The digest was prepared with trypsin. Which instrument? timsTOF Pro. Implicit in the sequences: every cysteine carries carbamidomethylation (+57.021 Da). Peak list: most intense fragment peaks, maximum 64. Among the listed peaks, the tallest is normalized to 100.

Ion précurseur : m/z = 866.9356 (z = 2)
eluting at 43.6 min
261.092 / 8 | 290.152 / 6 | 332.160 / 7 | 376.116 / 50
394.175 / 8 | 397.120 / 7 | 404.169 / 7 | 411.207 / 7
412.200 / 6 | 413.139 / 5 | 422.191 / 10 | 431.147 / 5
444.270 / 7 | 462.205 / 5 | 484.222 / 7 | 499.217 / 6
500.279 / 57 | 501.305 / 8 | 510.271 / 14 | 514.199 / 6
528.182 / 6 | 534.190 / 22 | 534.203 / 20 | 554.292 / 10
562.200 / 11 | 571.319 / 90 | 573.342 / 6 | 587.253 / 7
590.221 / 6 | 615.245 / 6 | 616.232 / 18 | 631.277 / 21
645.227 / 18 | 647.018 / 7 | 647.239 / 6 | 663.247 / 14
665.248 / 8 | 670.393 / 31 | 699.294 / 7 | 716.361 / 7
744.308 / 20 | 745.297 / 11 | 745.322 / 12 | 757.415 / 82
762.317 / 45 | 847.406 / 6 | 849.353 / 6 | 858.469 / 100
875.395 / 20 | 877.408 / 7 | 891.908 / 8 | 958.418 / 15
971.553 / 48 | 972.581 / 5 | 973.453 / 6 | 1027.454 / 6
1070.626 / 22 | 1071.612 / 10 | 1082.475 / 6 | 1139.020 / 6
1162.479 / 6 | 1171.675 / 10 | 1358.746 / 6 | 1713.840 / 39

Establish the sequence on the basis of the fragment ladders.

Neutral precursor mass: 1731.857 Da, from m/z 866.9356 at charge 2+.

y series read C-terminus first; origin at water plus a proton (19.018):
y ion 500.279: +481.261 = a gap of unknown composition
y ion 571.319: +71.040 = A
y ion 670.393: +99.074 = V
y ion 757.415: +87.022 = S
y ion 858.469: +101.054 = T
y ion 971.553: +113.084 = L/I
y ion 1070.626: +99.073 = V
y ion 1171.675: +101.049 = T
Whole peptide (MH+) minus the last y ion: 561.19 = a gap of unknown composition

We read the b series from the N-terminus, starting from a proton (1.007):
b2 261.092: +260.085 = maybe E + M; order not shown
b3 376.116: +115.024 = D
b4 562.200: +186.084 = W
b5 663.247: +101.047 = T
b6 762.317: +99.070 = V
b7 875.395: +113.078 = L/I

Reading, N- to C-terminus: [260.085]DWTVLTSVA[481.261] (unresolved stretches are given as masses). Each L may be isoleucine.

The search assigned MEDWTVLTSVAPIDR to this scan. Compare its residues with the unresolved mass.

The gap of 260.085 is ME, calculated 260.083.
The gap of 481.261 is PIDR, calculated 481.265.
The whole peptide comes to 1731.850 Da, against 1731.857 measured.

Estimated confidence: 99%
Fragment ions: 858.469: y8, 571.319: y5, 757.415: y7, 500.279: y4, 376.116: b3, 971.553: y9, 762.317: b6, 670.393: y6, 1070.626: y10, 534.203: a4, 744.308: b6-H2O, 875.395: b7, 645.227: b5-H2O, 958.418: b8-H2O, 663.247: b5, 562.200: b4, 554.292: y5-NH3, 1171.675: y11, 261.092: b2, 847.406: a7